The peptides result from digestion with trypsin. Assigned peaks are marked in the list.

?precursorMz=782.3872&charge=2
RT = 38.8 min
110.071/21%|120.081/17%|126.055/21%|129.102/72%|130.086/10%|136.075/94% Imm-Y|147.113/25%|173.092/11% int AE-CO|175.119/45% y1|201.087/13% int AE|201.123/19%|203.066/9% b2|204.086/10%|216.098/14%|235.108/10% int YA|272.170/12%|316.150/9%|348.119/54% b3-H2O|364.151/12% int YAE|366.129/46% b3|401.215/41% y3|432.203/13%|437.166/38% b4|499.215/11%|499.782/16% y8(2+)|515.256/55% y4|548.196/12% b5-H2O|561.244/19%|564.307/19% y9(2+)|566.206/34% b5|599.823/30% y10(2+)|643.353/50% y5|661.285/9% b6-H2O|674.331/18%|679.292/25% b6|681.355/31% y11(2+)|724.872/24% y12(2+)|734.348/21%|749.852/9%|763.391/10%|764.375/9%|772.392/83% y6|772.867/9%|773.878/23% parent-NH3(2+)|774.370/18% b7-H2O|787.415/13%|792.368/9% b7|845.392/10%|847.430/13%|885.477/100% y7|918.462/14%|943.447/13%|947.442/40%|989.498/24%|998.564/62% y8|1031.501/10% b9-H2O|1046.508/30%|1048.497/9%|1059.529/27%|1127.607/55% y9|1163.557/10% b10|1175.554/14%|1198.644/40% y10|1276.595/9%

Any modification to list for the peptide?
No, none to report.

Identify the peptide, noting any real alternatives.
1. DSYAELLEKNPER [confident]

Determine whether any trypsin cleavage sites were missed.
Count: 1. Location: after K9.

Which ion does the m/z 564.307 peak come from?
The signal at m/z 564.307 corresponds to y9(2+), namely the last 9 residues (ELLEKNPER), charge 2+.

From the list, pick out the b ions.
b2, b3, b4, b5, b6, b7 and b10.

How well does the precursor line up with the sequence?
Since the calculated m/z is 782.3861, the error works out to +1.4 ppm.